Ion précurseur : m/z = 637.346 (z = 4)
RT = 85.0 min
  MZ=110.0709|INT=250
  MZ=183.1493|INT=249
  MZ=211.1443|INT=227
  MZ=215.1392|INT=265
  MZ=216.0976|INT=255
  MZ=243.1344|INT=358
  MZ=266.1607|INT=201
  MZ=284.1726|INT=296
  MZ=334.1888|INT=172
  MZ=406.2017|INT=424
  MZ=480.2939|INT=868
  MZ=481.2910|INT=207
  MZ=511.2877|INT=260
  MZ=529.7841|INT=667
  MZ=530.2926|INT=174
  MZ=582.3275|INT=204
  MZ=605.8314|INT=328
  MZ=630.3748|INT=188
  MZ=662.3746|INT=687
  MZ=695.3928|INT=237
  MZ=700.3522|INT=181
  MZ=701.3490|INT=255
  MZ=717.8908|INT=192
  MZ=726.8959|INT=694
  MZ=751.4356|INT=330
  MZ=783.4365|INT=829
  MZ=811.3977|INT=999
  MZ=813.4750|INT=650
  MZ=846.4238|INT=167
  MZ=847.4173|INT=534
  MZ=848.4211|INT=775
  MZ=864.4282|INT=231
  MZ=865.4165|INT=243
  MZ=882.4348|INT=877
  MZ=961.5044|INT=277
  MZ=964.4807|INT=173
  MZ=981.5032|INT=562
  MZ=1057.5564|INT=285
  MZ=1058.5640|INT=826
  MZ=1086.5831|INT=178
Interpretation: TPLAQANDAVLELIM[+15.9949]HPHVPVHK
Posterior probability: 95%
PTMs: oxidation on M15
Theoretical neutral mass: 2545.3475 Da
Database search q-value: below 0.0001
Protein match: Rhoptry metalloprotease toxolysin TLN1 (TLN1, S8G9G0)
Order not shown by the fragments: T1-Q5, N7-D8, I14-H16, P17-V19, P20-V21, H22-K23
Assigned peaks:
- b8, 811.3977
- b9, 882.4348
- y4, 480.2939
- y13^2, 783.4365
- y12^2, 726.8959
- y11^2, 662.3746
- y7, 813.4750
- b10, 981.5032
- int. LE, 243.1344
- y13-CH4SO^2, 751.4356
- y10^2, 605.8314
- y2, 284.1726
- int. LE-CO, 215.1392
- b5, 511.2877
- imm H, 110.0709
- int. PL-CO, 183.1493
- b9-H2O, 864.4282
- int. PL, 211.1443
- b6, 582.3275
- y2-H2O, 266.1607
- y12-H2O^2, 717.8908
- y11-CH4SO^2, 630.3748
- b10-NH3, 964.4807
- int. PHV, 334.1888

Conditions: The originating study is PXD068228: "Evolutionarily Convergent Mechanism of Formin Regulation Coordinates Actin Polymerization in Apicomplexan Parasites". The origin of the sample is Toxoplasma gondii ME49. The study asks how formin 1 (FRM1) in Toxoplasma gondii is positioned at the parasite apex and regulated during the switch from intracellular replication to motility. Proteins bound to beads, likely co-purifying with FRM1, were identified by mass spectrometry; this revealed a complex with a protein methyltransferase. Recorded for this sample: strain: ME49; extract: in-gel tryptic digest. The sample was digested using trypsin. Tandem mass spectra were obtained on Orbitrap Eclipse.